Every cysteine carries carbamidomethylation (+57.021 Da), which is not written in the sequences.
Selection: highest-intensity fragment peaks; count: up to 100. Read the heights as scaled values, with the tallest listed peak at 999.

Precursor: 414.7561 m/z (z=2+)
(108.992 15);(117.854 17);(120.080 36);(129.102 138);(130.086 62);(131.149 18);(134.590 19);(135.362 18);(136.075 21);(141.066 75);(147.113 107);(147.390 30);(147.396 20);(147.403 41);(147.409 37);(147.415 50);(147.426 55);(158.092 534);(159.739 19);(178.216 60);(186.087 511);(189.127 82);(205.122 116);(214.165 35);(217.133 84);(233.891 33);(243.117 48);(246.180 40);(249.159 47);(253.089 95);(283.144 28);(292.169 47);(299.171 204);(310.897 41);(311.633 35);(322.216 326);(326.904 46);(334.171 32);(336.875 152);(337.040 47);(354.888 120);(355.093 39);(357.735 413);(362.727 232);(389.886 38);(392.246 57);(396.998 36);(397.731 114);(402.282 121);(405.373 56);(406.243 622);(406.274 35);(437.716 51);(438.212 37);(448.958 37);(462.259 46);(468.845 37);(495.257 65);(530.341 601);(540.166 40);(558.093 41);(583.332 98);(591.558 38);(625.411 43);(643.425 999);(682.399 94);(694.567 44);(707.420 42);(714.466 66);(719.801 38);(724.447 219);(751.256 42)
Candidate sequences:
  NALQRVK [99%]
Modifications: none; Formula: C35H65N13O10; Precursor error: -0.1 ppm; Cleavages seen: 6 of 6; Observed mass: 827.498 Da; Residues whose order the peaks leave open: none
Ions assigned: 147.113 is y1, 246.180 is y2, 402.282 is y3, 530.341 is y4, 643.425 is y5, 322.216 is y5++, 714.466 is y6, 357.735 is y6++, 186.087 is b2, 299.171 is b3, 583.332 is b5, 292.169 is b5++, 682.399 is b6, 129.102 is y1-H2O, 130.086 is y1-NH3, 158.092 is a2, 406.243 is p-NH3++

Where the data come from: Conditions of this sample: run type: standard. Precursor fragmentation: HCD. Sample: chemically synthesised peptides.